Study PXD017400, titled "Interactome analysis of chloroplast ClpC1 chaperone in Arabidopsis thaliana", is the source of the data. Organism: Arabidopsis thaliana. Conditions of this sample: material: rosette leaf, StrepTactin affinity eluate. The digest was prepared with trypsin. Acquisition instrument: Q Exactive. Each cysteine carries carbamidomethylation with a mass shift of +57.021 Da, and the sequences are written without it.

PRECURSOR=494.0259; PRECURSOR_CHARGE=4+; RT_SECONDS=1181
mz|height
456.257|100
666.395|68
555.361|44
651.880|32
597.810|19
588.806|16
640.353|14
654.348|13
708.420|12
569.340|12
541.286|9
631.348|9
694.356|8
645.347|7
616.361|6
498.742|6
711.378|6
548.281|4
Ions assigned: 456.257: y_4; 569.340: y_5; 666.395: y_6; 694.356: b_6; 597.810: b_11++; 654.348: b_12++; 548.281: b_5-H2O; 588.806: b_11-H2O++; 645.347: b_12-H2O++
Peptide: VVHTEQKAVDSLPLPRPS
Est. probability: 90%
PTMs: none
Elemental formula: C87H145N25O27
Matched intensity: 64%
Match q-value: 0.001
Termini: one end was not made by the enzyme
Residues whose order the peaks leave open: V1-Q6, K7-S11, P15-S18